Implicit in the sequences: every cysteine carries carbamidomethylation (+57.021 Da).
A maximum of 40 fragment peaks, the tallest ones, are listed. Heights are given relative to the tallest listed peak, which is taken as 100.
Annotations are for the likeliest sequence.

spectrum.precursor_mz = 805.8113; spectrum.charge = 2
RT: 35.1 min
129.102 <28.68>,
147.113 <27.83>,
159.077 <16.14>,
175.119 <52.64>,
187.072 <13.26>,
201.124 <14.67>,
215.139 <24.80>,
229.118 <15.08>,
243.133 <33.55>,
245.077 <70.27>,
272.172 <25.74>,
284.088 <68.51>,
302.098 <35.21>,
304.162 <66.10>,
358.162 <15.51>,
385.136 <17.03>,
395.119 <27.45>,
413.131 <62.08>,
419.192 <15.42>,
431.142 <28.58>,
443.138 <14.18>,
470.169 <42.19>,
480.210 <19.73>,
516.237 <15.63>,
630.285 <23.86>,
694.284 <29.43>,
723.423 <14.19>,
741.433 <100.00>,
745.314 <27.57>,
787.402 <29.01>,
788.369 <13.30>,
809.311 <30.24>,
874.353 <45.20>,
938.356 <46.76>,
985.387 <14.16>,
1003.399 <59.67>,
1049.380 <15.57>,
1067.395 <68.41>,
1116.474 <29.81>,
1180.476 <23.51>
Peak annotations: y_1 175.119, y_2 304.162, y_3 419.192, y_5 694.284, y_6 809.311, y_7 938.356, y_8 1067.395, y_9 1180.476, b_2 187.072, b_3 302.098, b_4 431.142, y_5-CH4SO 630.285, y_6-CH4SO 745.314, y_7-CH4SO 874.353, y_8-CH4SO 1003.399, y_8-H2O 1049.380, b_3-H2O 284.088, b_4-H2O 413.131, a_2 159.077, internal-EL-CO 215.139, internal-EL 243.133, internal-DE 245.077, internal-DEL 358.162
Rank 1: EGDELEEDQM[Oxidation]DER 0.99
Calculated monoisotopic mass: 1609.6050 Da
Precursor error: +1.9 ppm
Share of listed intensity explained: 66%
Protein match: DNA replication licensing factor MCM2 (mcm-2, Q9XXI9)
Residues: 671-683
Protein's organism: Caenorhabditis elegans
Residues the ladder does not order: E1-G2, Q9-M10

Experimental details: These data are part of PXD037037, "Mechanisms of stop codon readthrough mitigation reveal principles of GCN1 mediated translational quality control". Organisms in this study: Caenorhabditis elegans and Homo sapiens. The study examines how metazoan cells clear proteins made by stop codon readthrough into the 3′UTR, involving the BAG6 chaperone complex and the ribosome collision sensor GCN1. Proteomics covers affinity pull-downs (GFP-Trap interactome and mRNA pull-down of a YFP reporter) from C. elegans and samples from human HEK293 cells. Proteolysis was carried out with trypsin. Acquired on Q Exactive HF with HCD.